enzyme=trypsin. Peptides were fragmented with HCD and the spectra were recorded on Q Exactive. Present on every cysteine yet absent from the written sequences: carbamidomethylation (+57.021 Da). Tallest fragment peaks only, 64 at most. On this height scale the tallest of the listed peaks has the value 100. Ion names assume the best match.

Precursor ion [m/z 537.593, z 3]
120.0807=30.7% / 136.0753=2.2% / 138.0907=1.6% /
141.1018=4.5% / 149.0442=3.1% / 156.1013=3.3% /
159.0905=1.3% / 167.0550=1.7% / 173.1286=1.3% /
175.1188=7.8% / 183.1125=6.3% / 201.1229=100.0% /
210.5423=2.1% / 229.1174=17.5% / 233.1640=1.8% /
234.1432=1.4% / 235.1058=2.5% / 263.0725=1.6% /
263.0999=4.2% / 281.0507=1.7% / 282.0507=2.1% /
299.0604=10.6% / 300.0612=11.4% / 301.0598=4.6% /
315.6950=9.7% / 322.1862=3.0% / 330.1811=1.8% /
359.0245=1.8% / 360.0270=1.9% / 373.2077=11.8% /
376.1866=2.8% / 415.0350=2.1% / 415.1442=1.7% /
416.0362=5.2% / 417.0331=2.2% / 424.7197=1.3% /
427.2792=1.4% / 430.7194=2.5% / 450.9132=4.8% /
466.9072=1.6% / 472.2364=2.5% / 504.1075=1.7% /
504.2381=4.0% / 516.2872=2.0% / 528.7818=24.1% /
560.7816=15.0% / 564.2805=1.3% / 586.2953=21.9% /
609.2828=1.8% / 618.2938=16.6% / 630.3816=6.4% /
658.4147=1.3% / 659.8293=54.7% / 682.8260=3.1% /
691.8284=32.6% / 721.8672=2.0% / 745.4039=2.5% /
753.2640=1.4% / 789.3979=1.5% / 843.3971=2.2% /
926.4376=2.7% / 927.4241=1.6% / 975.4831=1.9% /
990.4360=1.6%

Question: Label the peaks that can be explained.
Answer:
* 120.0807 = imm(F)
* 159.0905 = imm(W)
* 175.1188 = y1
* 201.1229 = a2
* 229.1174 = b2
* 235.1058 = internal FD-CO
* 263.0999 = internal FD
* 315.6950 = y4 2+
* 373.2077 = y5 2+
* 376.1866 = b3
* 427.2792 = y3-NH3
* 430.7194 = y6 2+
* 472.2364 = y7-CH4SO 2+
* 504.2381 = y7 2+
* 528.7818 = y8-CH4SO 2+
* 560.7816 = y8 2+
* 586.2953 = y9-CH4SO 2+
* 609.2828 = y9-H2O 2+
* 618.2938 = y9 2+
* 630.3816 = y4
* 659.8293 = y10-CH4SO 2+
* 682.8260 = y10-H2O 2+
* 691.8284 = y10 2+
* 745.4039 = y5
* 990.4360 = y7-NH3

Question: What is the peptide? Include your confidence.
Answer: DLFDIM(ox)DDWLRR
Match confidence: 0.99